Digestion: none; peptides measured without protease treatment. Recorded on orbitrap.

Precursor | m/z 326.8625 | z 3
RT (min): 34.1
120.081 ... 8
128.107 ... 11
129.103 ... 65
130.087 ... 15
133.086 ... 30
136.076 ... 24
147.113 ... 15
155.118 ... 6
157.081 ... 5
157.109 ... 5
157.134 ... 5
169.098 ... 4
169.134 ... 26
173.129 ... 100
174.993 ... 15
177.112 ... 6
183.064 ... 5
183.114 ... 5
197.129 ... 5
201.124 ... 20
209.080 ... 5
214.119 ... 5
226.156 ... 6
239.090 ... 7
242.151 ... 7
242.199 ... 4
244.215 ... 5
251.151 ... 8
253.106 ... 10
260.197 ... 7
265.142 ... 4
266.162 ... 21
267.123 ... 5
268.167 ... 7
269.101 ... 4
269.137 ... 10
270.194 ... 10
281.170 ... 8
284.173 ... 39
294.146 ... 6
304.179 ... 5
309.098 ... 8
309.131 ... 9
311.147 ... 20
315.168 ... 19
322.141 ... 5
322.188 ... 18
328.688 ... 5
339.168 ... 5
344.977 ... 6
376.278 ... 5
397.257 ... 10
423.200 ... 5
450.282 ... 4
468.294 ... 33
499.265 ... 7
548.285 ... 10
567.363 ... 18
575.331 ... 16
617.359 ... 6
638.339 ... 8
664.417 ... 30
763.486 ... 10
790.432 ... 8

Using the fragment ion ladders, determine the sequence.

The neutral mass is 977.566 Da for the 3+ precursor at m/z 326.8625.

The y series goes from the C-terminus, and its starting value is water plus a proton (19.018):
y1 147.113: +128.095 = K
y2 284.173: +137.060 = H
y3 397.257: +113.084 = L/I
y4 468.294: +71.037 = A
y5 567.363: +99.069 = V
y6 664.417: +97.054 = P
The gap from the last y ion to the whole peptide (MH+) is 314.16, which corresponds to possibly K + W, or Q + W (order not shown)

b series from the N-terminal end, starting value H+ (1.007):
b2 201.124: +200.117 = possibly L/I + S, or T + V (order not shown)
b3 315.168: +114.044 = N

So far the sequence reads [gap 200.117]NPVALHK, with masses in place of the unread parts. Each L may be isoleucine.

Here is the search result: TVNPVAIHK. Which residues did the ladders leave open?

200.117 = TV (calculated 200.116)
The whole peptide comes to 977.566 Da, against 977.566 measured.

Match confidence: 0.99
Assigned peaks: 173.129 [a2], 129.103 [y1-H2O], 284.173 [y2], 468.294 [y4], 664.417 [y6], 266.162 [y2-H2O], 201.124 [b2], 315.168 [b3], 322.188 [internal-AIH], 567.363 [y5], 147.113 [y1], 130.087 [y1-NH3], 397.257 [y3], 268.167 [internal-PVA], 183.114 [b2-H2O], 450.282 [y4-H2O]